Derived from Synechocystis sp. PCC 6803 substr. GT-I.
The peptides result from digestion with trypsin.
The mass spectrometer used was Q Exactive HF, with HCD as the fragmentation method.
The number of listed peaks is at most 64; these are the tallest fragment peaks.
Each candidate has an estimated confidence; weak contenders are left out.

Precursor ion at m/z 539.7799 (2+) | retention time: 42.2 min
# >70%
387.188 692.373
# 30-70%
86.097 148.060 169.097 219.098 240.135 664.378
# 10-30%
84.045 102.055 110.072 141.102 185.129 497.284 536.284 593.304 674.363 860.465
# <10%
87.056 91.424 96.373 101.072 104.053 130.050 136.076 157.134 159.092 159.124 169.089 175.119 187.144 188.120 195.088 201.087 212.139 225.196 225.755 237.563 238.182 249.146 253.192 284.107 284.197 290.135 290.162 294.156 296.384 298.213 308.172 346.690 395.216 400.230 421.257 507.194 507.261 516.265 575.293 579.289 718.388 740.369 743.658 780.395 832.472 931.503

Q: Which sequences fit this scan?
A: HGLLDGVPAAE
Reliability: 0.99

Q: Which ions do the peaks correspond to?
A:
| m/z | ion |
|---|---|
| 84.045 | immonium E-H2O |
| 86.097 | immonium L/I |
| 102.055 | immonium E |
| 110.072 | immonium H |
| 130.050 | y1-H2O |
| 141.102 | int PA-CO |
| 148.060 | y1 |
| 169.097 | int PA |
| 195.088 | b2 |
| 201.087 | y2-H2O |
| 219.098 | y2 |
| 240.135 | int PAA |
| 284.197 | int GLL |
| 290.135 | y3 |
| 290.162 | b3-H2O |
| 308.172 | b3 |
| 346.690 | b7²⁺ |
| 387.188 | y4 |
| 395.216 | b8²⁺ |
| 421.257 | b4 |
| 536.284 | b5 |
| 575.293 | b6-H2O |
| 593.304 | b6 |
| 664.378 | a7 |
| 674.363 | b7-H2O |
| 692.373 | b7 |
| 832.472 | a9 |
| 860.465 | b9 |
| 931.503 | b10 |
Looks chimeric with: IALVYGQMNEPPGAR [z=3] - y1 175.119, b2 185.129, b3 298.213, y4 400.230, y5 497.284, y7 740.369